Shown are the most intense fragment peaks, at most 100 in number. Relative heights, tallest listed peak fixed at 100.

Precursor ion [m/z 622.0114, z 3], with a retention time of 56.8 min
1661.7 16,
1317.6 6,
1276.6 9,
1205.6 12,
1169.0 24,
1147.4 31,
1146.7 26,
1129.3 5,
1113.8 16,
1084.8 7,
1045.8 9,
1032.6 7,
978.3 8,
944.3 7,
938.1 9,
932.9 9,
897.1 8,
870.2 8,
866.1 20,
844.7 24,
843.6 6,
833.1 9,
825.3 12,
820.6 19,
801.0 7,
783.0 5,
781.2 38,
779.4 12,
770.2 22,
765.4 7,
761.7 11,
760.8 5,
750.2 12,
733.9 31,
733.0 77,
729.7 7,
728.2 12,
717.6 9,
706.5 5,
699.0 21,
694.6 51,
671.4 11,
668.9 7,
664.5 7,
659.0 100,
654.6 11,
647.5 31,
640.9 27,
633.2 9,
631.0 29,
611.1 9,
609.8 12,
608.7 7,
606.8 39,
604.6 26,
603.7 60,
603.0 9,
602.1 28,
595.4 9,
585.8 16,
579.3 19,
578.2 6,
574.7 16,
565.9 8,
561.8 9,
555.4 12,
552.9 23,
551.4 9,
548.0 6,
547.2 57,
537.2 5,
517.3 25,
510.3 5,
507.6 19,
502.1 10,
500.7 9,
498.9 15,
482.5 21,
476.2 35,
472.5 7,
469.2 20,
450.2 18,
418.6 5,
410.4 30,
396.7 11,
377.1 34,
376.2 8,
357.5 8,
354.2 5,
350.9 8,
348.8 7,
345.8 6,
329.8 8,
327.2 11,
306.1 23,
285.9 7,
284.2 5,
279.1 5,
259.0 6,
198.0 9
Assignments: 306.1: y2, 377.1: y3, 476.2: y4, 547.2: y5, 1205.6: y11, 603.7: y11(2+), 825.3: y15(2+), 1032.6: b9, 1147.4: b10, 574.7: b10(2+), 631.0: b11(2+), 1317.6: b12, 694.6: b13(2+)
Shortlist:
* LTSIMLPLYDIGAVAMR - 99%
Elemental formula: C84H142N20O23S2
Precursor error: +6.7 ppm
Share of listed intensity explained: 23%
Bond coverage: 9 of 16
Source protein: Catabolite control protein A (C8U37_109115, A0A2T5IKK2)
Residues: 288-304
Species: Trichococcus patagoniensis
Measured neutral mass: 1863.012 Da

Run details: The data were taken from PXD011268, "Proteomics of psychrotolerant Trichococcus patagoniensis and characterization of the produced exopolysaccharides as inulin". Taxonomy: Trichococcus patagoniensis. Sample details: strain: DSM 18806T; material: cells; treatment: growth at 0 °C; extract: French press lysate, in-gel tryptic digest; fraction: gel slice c. Cleaved with trypsin. How were the spectra acquired? On LTQ Orbitrap, using CID. Low-resolution MS/MS; allow 0.5 m/z on fragment masses.